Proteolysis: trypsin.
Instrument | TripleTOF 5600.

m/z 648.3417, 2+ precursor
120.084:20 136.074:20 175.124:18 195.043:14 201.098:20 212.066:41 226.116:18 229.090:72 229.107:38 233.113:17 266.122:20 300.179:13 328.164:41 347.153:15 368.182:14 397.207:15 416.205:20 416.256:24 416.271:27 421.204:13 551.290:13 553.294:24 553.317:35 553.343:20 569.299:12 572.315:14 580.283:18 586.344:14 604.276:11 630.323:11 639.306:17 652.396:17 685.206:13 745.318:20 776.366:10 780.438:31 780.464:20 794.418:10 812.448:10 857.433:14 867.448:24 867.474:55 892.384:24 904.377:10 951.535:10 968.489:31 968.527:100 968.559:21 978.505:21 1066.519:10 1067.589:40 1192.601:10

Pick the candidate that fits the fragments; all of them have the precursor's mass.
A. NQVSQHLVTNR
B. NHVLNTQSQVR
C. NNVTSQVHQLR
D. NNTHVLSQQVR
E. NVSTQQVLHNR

C

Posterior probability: 99%
Peaks accounted for:
201.10 a(2)
212.07 b(2)-NH3
229.09 b(2)
266.12 HQ internal
328.16 b(3)
416.26 y(3)
553.32 y(4)
652.40 y(5)
780.44 y(6)
867.47 y(7)
968.53 y(8)
1067.59 y(9)